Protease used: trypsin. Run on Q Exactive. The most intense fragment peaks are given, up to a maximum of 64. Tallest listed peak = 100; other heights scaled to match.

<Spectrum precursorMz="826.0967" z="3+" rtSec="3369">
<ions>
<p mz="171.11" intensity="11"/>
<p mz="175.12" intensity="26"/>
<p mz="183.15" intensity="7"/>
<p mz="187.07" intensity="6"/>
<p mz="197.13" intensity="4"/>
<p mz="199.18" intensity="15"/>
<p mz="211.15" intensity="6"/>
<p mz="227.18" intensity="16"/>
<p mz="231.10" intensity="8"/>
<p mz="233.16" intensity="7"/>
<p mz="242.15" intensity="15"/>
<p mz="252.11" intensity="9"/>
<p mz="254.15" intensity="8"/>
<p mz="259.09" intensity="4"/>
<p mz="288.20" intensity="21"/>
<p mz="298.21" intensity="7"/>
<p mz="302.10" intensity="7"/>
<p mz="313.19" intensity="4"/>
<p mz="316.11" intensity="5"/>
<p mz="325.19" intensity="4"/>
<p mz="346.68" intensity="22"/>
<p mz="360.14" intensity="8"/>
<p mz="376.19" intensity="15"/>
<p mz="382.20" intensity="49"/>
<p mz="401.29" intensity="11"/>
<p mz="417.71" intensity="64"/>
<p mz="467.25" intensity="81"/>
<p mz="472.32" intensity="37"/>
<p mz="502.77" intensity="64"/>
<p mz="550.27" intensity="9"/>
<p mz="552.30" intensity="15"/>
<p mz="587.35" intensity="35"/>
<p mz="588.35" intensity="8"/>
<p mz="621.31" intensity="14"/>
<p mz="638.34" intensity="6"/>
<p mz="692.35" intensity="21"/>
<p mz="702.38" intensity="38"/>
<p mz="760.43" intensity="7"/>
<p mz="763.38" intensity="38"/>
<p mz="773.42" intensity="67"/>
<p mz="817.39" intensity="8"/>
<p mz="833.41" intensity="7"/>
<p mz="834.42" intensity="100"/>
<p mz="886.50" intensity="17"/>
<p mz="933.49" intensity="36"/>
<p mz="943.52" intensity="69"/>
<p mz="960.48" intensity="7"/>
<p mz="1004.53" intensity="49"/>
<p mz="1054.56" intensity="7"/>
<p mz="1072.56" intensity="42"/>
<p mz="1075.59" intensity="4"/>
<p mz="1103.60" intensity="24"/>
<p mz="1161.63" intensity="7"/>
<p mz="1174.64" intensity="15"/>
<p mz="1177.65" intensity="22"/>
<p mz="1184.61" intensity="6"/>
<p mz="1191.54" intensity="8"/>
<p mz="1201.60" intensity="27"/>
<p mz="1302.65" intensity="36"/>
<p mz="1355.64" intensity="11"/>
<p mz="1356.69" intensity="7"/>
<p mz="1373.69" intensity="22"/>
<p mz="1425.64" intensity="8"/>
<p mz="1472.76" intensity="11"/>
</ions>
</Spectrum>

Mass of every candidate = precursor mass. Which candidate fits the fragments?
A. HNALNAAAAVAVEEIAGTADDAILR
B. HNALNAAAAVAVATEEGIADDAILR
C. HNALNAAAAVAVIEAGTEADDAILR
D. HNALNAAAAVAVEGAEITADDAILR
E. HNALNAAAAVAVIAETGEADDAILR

HNALNAAAAVAVATEEGIADDAILR (B).

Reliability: 0.99
Identified fragments:
y1 +R	175.12
y2 +L	288.20
y3 +I	401.29
y4 +A	472.32
y5 +D	587.35
y6 +D	702.38
y7 +A	773.42
y8 +I	886.50
y9 +G	943.52
y10 +E	1072.56
y11 +E	1201.60
y12 +T	1302.65
y13 +A	1373.69
y14 +V	1472.76
b2 +HN	252.11
b5 +ALN	550.27
b6 +A	621.31
b7 +A	692.35
b7^2	346.68
b8 +A	763.38
b8^2	382.20
b9 +A	834.42
b9^2	417.71
b10 +V	933.49
b10^2	467.25
b11 +A	1004.53
b11^2	502.77
b12 +V	1103.60
b12^2	552.30
b13 +A	1174.64
b14^2 +T	638.34
y10-H2O	1054.56
b9-NH3	817.39
a12	1075.59
int AV	171.11
int EG	187.07
int IL-CO	199.18
int IL	227.18
int TE	231.10
int AAV	242.15
int EE	259.09
int AIL	298.21
int ADD	302.10
int AAAV	313.19
int EEG	316.11
int TEE	360.14